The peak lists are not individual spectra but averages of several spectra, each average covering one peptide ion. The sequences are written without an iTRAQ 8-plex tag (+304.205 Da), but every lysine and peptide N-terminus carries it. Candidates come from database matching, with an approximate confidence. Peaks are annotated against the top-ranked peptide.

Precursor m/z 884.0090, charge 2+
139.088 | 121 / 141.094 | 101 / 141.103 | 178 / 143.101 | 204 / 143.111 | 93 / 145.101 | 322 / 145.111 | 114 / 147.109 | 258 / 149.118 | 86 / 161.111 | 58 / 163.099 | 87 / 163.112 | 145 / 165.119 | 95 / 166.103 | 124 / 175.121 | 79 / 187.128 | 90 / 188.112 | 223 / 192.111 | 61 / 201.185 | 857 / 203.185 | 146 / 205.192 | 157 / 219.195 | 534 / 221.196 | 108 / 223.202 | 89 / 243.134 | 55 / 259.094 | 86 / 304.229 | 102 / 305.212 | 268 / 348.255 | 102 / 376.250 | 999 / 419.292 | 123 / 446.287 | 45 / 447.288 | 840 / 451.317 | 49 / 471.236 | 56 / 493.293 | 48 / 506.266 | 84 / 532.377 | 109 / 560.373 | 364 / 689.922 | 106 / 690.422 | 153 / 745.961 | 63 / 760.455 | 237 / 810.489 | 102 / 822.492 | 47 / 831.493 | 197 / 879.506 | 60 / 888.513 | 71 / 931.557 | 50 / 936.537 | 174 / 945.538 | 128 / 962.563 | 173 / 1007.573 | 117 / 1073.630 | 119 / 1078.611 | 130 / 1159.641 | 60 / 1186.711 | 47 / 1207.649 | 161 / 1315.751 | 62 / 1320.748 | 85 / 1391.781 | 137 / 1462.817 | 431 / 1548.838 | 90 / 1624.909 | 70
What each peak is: 243.134 internal IE | 259.094 y2-H2O | 305.212 intact tag | 348.255 a1 | 376.250 b1 | 419.292 a2 | 447.288 b2 | 532.377 a3 | 560.373 b3 | 745.961 b10^2+ | 760.455 b5 | 810.489 b11^2+ | 822.492 y4 | 831.493 b6 | 879.506 y5 | 888.513 b7 | 936.537 y6 | 945.538 b8 | 1007.573 y7 | 1078.611 y8 | 1207.649 y9 | 1320.748 y10 | 1391.781 y11
Suggested sequence: AAIEAAGGKIEE (confident, 99%)
PTMs: only the fixed ones; Elemental formula: C63[13C]14H131N19[15N]2O25; Explained intensity: 43%; Cleavages seen: 10 of 11; Source protein: Large ribosomal subunit protein uL15 (rplO, P02413); Species: Escherichia coli

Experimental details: The sample originates from Escherichia coli. Precursors were fragmented using HCD.